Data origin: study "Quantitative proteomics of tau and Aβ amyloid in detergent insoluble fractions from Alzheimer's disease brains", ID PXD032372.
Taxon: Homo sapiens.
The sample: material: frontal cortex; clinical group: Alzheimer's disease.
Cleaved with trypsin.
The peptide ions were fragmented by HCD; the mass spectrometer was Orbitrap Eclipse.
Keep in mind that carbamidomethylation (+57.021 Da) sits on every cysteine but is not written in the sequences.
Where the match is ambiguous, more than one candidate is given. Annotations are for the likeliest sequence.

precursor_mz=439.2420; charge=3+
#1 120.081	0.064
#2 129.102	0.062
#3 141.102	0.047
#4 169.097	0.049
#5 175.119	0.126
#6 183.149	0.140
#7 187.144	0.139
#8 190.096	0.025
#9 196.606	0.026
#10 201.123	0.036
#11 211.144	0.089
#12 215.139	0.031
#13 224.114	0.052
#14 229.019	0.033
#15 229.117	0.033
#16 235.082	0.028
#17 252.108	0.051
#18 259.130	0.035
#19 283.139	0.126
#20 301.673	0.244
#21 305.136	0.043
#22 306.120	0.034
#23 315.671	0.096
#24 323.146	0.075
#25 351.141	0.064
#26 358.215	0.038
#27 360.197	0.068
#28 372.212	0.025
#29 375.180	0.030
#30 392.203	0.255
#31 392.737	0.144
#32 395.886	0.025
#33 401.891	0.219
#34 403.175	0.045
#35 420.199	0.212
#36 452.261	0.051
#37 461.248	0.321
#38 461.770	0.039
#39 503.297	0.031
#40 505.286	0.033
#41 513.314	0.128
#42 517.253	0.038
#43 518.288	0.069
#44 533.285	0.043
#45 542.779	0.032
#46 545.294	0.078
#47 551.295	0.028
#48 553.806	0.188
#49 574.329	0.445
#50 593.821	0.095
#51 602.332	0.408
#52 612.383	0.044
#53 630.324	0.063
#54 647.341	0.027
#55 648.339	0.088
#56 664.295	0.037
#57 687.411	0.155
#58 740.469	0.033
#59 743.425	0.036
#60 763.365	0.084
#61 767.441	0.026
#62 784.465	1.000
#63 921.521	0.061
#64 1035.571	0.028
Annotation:
a2 187.144
y4 513.314
y1 175.119
y5 612.383
y9-NH3++ 542.779
b2 215.139
y9++ 551.295
Peptide call: TLNSCKVPQIR, probability 90%
Modifications: only the fixed ones; Precursor error: -2.8 ppm; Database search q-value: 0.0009; Taxon: Homo sapiens; Residues whose order the peaks leave open: T1-L2, N3-K6, P8-I10
Probably co-isolated: LPANHPLLTGQR/3 at m/z 439.59, with b2 211.144, y3 360.197, y4 461.248, b5 533.285, y5 574.329, y6 687.411, y7 784.465, y8 921.521, y9 1035.571